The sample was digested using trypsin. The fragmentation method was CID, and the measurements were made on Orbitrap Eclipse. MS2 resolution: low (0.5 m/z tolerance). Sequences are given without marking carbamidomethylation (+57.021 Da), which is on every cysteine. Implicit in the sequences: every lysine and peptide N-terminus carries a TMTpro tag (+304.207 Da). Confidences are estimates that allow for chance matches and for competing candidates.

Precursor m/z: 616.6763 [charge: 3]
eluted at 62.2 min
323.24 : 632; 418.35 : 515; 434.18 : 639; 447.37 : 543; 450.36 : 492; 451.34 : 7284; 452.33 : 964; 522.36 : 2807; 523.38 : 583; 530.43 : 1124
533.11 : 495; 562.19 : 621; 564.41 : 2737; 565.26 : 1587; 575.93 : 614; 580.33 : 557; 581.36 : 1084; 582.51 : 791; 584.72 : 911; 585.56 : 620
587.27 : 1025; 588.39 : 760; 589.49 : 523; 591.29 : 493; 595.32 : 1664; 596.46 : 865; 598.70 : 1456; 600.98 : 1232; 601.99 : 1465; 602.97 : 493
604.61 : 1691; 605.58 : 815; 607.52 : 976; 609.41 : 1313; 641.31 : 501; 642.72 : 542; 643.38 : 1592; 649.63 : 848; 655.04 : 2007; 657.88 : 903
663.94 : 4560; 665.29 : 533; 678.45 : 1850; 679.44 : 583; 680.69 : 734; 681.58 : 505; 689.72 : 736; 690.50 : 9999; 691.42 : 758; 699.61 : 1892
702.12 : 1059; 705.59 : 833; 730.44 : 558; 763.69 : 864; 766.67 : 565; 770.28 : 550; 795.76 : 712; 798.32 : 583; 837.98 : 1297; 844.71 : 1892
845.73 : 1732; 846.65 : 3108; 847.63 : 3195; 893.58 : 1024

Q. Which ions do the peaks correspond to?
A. 451.34 y1 +K | 522.36 y2 +A | 609.41 y3 +S | 418.35 b1 +L | 678.45 b3 +FI | 893.58 b6 +SGA | 447.37 b6++ | 584.72 b8++ +CD | 663.94 b10++ +AS | 699.61 b11++ +A | 655.04 b10-H2O++ | 690.50 b11-H2O++ | 452.33 y1 isotope | 523.38 y2 isotope | 679.44 b3 isotope

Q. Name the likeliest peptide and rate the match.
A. LFISGACDASAK, probability 0.99

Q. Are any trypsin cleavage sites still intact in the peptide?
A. It has none.